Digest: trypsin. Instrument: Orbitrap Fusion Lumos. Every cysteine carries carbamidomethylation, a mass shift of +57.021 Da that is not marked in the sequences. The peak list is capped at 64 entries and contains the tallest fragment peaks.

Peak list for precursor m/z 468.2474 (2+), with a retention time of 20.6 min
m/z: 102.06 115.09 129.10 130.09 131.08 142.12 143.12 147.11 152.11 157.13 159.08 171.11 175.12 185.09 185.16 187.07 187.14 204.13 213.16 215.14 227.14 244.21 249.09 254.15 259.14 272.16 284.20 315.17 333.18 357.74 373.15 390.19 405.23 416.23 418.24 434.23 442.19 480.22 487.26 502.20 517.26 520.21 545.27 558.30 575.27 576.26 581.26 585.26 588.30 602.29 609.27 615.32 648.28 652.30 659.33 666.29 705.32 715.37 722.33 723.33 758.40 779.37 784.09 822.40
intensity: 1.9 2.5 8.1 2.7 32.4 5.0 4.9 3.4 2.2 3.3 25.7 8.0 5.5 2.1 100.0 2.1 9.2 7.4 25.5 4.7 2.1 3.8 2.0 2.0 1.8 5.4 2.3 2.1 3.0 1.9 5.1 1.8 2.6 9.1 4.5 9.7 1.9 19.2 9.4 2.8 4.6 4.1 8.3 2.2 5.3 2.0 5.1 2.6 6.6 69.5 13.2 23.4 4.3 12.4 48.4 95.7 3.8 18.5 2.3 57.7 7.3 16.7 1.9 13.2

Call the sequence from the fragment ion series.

Taking the precursor at m/z 468.2474 with its charge of 2+, we get a neutral mass of 934.480 Da.

y ladder, starting at 19.018 for water plus a proton, read from the C-terminus:
y1 147.11: +128.09 = K
y2 204.13: +57.02 = G
y3 333.18: +129.05 = E
y4 434.23: +101.05 = T
y5 581.26: +147.03 = M(+15.99)
y6 652.30: +71.04 = A
y7 723.33: +71.03 = A
y8 822.40: +99.07 = V
How far from the last y ion to MH+? 113.09 = L/I

Beginning at a proton (1.007), read the b ions from the N-terminus:
b2 213.16: +212.15 = a mass that would fit L/I + V
b3 284.20: +71.04 = A

This spectrum was matched to IVAAM[+15.9949]TEGK, which has a computed mass of 934.479 Da. The masses do not tell L from I, so that choice is not read from the ladders.

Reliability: confident
Fragment matches: {"102.06": "immonium E", "129.10": "y1-H2O+", "130.09": "y1-NH3+", "147.11": "y1+", "185.16": "a2+", "204.13": "y2+", "213.16": "b2+", "284.20": "b3+", "315.17": "y3-H2O+", "333.18": "y3+", "434.23": "y4+", "517.26": "y5-CH4SO+", "581.26": "y5+", "588.30": "y6-CH4SO+", "652.30": "y6+", "659.33": "y7-CH4SO+", "705.32": "y7-H2O+", "723.33": "y7+", "758.40": "y8-CH4SO+", "822.40": "y8+"}
Probably mixed in: SAIGEGM[+15.9949]TR, 2+, precursor 469.22. Ions: b2+ 159.08, y1+ 175.12, b3+ 272.16, y4+ 480.22, y5+ 609.27, y6+ 666.29, y7+ 779.37